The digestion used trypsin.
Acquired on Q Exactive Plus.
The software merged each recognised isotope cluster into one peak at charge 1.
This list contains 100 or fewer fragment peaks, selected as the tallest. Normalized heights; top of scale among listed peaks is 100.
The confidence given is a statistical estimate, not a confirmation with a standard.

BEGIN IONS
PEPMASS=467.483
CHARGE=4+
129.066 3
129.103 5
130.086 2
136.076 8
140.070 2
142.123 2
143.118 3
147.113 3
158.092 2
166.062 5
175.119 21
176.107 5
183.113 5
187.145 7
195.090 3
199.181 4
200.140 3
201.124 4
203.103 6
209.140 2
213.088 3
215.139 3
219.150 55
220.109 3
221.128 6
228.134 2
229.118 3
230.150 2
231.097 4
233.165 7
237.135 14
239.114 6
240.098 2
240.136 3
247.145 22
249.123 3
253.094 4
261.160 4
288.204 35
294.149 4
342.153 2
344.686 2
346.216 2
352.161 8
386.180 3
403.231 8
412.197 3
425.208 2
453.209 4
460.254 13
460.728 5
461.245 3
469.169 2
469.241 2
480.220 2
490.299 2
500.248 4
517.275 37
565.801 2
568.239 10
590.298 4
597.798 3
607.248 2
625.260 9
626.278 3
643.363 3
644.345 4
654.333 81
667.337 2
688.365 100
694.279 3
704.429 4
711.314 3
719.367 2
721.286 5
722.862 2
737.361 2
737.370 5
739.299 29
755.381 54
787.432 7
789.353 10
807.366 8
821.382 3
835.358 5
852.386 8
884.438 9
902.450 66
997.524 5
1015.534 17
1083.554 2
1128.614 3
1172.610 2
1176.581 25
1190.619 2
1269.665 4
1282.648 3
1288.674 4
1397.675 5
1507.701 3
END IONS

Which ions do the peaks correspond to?
y5 = 654.333, y7 = 902.450, y6 = 755.381, y4 = 517.275, b7 = 739.299, y1 = 175.119, y8 = 1015.534, b2 = 237.135, b5 = 568.239, b6 = 625.260, b8 = 852.386, b3 = 352.161, y3 = 403.231, int IF-CO = 233.165, int FT-CO = 221.128, int TH = 239.114, y6-H2O = 737.370, b7-H2O = 721.286, y8-H2O = 997.524, y12-NH3 = 1397.675, b8-NH3 = 835.358, int IF = 261.160, int HD = 253.094, b4 = 453.209, int LD-CO = 201.124, y4-NH3 = 500.248, int FT = 249.123, int LD = 229.118, y11-NH3 = 1282.648, a7 = 711.314, int NL-CO = 200.140, y9 = 1128.614, int FTH = 386.180, int HNLD = 480.220, int NL = 228.134, a2 = 209.140, b6-H2O = 607.248, int HDTD = 469.169, y1-NH3 = 158.092

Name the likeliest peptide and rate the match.
  VHDTDGNLIFTHNLDR	0.99

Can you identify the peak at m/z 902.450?
At m/z 902.450 the ion is y7, which denotes the last 7 residues (FTHNLDR), charge 1+.

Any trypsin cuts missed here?
None.